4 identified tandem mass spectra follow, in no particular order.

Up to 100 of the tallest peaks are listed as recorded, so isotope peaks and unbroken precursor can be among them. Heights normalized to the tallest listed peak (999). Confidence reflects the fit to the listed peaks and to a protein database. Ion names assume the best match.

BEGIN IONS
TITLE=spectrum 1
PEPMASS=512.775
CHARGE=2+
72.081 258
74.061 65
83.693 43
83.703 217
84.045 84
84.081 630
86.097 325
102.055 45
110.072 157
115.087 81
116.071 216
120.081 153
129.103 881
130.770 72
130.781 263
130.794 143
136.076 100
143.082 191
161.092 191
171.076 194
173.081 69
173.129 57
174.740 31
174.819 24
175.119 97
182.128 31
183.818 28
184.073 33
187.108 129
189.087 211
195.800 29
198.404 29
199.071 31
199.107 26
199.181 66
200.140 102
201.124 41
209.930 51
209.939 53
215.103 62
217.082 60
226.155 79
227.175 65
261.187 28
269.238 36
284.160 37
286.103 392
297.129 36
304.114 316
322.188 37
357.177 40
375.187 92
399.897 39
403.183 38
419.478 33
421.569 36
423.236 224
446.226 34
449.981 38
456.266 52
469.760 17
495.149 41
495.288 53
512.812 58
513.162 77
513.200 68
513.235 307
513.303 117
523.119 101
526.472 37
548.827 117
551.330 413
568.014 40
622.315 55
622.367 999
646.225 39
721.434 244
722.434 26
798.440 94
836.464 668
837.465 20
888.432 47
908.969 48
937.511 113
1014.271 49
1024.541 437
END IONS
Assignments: y1 = 175.119 | y2 = 322.188 | y3 = 423.236 | y4 = 551.330 | y5 = 622.367 | y6 = 721.434 | y7 = 836.464 | y8 = 937.511 | b2 = 189.087 | b3 = 304.114 | b4 = 403.183 | b2-H2O = 171.076 | b3-H2O = 286.103 | a2 = 161.092 | a4 = 375.187 | p = 1024.541 | internal-DV-CO = 187.108 | internal-TD-H2O = 199.071 | internal-AK = 200.140 | internal-DV = 215.103 | internal-TD = 217.082 | immonium V = 72.081 | immonium T = 74.061 | immonium K-NH3 = 84.081 | immonium F = 120.081 | y6 13C = 722.434 | y7 13C = 837.465
Sequence: STDVAKTFR (99%)
Modified residues: none
Calculated mass: 1023.5349 Da
Backbone bonds with an ion: 8 of 8
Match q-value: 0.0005
Order not shown by the fragments: none

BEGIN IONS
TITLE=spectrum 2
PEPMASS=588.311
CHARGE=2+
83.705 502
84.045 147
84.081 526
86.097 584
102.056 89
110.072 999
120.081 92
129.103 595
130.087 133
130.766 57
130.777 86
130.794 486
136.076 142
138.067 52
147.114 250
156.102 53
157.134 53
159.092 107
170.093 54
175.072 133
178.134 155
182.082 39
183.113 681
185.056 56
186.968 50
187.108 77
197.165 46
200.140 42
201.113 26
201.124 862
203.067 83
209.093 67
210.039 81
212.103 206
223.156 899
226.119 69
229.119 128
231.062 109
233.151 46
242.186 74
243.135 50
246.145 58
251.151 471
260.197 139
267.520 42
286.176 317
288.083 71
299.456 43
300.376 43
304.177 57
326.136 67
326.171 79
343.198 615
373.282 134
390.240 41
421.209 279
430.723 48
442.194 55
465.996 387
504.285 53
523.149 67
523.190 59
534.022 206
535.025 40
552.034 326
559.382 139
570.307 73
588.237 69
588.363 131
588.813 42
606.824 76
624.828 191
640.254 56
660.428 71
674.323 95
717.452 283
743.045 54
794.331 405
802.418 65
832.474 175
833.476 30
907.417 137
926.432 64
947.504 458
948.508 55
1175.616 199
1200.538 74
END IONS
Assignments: y1 = 147.114 | y2 = 260.197 | y3 = 373.282 | y5 = 559.382 | y6 = 660.428 | y7 = 717.452 | y8 = 832.474 | y9 = 947.504 | b2 = 229.119 | y1-H2O = 129.103 | y1-NH3 = 130.087 | y2-H2O = 242.186 | b3-H2O = 326.136 | a1 = 102.056 | a2 = 201.124 | p = 1175.616 | internal-DDG = 288.083 | immonium E-H2O = 84.045 | immonium K-NH3 = 84.081 | immonium L/I = 86.097 | y8 13C = 833.476 | y9 13C = 948.508
Sequence: EVDDGTSVLLK (99%)
Modified residues: none
Calculated mass: 1174.6081 Da
Backbone bonds with an ion: 8 of 10
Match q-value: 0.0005
Order not shown by the fragments: E1-V2, S7-V8

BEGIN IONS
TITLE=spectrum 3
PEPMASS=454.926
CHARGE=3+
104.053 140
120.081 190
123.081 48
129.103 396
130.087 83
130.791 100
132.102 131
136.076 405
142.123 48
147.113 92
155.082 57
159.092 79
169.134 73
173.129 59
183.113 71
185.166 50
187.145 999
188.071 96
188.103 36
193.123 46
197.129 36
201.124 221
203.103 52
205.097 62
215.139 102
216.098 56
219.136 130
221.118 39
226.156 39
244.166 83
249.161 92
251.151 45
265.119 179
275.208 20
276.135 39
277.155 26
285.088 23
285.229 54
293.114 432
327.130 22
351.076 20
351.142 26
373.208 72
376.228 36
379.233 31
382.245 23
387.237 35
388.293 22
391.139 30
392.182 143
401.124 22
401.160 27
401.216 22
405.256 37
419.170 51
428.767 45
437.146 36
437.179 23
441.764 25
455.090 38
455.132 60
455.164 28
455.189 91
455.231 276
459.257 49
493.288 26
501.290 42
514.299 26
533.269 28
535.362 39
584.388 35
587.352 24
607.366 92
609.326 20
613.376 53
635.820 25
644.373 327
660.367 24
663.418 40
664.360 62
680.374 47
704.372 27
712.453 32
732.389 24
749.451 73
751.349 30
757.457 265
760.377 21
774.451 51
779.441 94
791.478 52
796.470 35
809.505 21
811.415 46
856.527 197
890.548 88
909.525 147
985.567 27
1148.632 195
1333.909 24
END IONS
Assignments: y1 = 147.113 | y2 = 244.166 | y4 = 459.257 | y5 = 587.352 | y6 = 644.373 | y7 = 757.457 | y7++ = 379.233 | y8 = 856.527 | y8++ = 428.767 | y9 = 985.567 | y9++ = 493.288 | y10 = 1148.632 | b2 = 215.139 | y1-H2O = 129.103 | y1-NH3 = 130.087 | y2-H2O = 226.156 | b2-H2O = 197.129 | a2 = 187.145 | internal-YEV = 392.182 | internal-GKSQ = 401.216 | immonium Y = 136.076
Sequence: TIYEVIGKSQPK (99%)
Modified residues: none
Calculated mass: 1361.7555 Da
Backbone bonds with an ion: 9 of 11
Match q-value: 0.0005
Order not shown by the fragments: T1-I2, S9-Q10

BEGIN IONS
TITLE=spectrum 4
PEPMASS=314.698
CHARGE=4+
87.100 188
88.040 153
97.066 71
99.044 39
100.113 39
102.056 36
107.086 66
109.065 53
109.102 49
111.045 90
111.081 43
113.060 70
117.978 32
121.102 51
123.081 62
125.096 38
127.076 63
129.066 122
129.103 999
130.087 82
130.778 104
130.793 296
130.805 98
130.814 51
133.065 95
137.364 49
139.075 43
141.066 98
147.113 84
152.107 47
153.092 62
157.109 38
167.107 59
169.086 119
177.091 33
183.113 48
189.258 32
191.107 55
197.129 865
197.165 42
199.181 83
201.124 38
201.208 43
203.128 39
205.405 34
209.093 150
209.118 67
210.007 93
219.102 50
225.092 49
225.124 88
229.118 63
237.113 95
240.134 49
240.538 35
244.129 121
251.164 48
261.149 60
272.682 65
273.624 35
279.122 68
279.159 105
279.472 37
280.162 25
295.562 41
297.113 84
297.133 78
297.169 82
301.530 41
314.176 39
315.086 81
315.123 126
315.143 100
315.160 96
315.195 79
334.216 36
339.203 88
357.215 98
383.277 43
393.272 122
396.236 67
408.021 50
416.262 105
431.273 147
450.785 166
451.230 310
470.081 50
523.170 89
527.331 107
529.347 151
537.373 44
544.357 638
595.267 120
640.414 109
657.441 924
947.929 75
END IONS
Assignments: y1 = 147.113 | y3 = 431.273 | y4 = 544.357 | y4++ = 272.682 | y5 = 657.441 | y6++ = 393.272 | y7++ = 450.785 | y1-H2O = 129.103 | y1-NH3 = 130.087 | y4-NH3 = 527.331 | y5-NH3 = 640.414 | b2-H2O = 225.124 | a1 = 102.056 | internal-LDK = 357.215 | internal-ILR = 383.277 | immonium D = 88.040
Sequence: ELLDKILRQK (99%)
Modified residues: none
Calculated mass: 1254.7660 Da
Backbone bonds with an ion: 6 of 9
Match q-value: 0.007
Order not shown by the fragments: E1-L3, R8-Q9

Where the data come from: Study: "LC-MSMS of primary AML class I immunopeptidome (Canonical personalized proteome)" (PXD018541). Taxonomy: Homo sapiens. Peptides analyzed as is, no protease digest. The instrument was Q Exactive HF.